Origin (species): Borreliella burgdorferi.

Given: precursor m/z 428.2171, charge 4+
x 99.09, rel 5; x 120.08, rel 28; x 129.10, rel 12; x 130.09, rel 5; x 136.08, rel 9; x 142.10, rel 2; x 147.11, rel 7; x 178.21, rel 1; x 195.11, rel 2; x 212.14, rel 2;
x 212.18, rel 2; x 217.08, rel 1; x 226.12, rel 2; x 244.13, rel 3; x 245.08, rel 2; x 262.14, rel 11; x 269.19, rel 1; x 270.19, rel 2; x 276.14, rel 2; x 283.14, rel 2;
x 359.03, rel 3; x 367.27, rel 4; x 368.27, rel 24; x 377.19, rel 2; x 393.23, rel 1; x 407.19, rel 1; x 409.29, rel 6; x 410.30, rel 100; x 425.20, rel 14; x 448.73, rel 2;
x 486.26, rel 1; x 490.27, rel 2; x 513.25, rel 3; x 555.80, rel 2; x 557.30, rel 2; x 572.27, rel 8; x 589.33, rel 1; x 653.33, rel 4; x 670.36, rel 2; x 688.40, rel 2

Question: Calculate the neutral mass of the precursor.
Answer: It is 1708.839 Da, since (m/z − 1.00728) × 4 gives that value.

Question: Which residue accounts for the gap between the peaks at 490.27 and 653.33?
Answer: Observed 163.06, residue mass 163.06, matched to tyrosine (Y).

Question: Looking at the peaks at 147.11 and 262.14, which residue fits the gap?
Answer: Gap: 115.03 | Match: aspartate (D) | Residue mass: 115.03

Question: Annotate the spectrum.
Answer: [(147.11, "y1"), (262.14, "y2"), (425.20, "y3"), (572.27, "y4"), (276.14, "b2"), (377.19, "b3"), (490.27, "b4"), (653.33, "b5"), (448.73, "b7^2"), (513.25, "b8^2"), (129.10, "y1-H2O"), (130.09, "y1-NH3"), (244.13, "y2-H2O"), (407.19, "y3-H2O"), (212.14, "b2-CH4SO"), (589.33, "b5-CH4SO"), (486.26, "int(KDEL)"), (120.08, "immonium F"), (136.08, "immonium Y")]

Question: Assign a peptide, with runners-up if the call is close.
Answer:
1) KM(ox)TLYKDELFYDK	0.99